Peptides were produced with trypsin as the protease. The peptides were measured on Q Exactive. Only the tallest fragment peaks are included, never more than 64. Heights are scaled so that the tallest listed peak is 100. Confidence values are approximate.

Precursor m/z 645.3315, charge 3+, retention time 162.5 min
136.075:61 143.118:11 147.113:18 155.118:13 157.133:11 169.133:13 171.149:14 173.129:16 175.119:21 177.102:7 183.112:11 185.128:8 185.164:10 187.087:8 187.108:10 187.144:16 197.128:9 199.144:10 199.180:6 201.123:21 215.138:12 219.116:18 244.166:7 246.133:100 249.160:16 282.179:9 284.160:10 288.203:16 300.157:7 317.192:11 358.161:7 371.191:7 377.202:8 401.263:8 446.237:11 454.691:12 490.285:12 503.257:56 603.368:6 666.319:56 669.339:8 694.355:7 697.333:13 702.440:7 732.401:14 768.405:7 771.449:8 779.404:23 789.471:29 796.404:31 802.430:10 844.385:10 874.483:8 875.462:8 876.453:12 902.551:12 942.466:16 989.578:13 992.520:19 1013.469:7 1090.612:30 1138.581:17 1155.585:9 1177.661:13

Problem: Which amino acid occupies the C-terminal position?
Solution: R, that is, arginine.

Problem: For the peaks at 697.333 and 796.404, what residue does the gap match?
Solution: Measured gap 99.071 versus residue mass 99.068: a match to valine (V).

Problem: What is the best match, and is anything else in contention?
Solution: LADM(ox)LHVPVYLYGEAAR
Reliability: confident

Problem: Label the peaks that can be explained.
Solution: 136.075 = imm Y, 157.133 = a2, 175.119 = y1, 185.128 = b2, 300.157 = b3, 317.192 = y3, 446.237 = y4, 503.257 = y5, 666.319 = y6, 669.339 = a6, 697.333 = b6, 732.401 = b7-CH4SO, 768.405 = a7, 779.404 = y7, 796.404 = b7, 942.466 = y8, 992.520 = b9, 1138.581 = y10, 1155.585 = b10
Probably mixed in: ISTSLSVLLTEK, 2+, precursor 645.88. Ions: 147.113 = y1, 201.123 = b2, 377.202 = y3, 490.285 = y4, 603.368 = y5, 702.440 = y6, 789.471 = y7, 902.551 = y8, 1177.661 = y11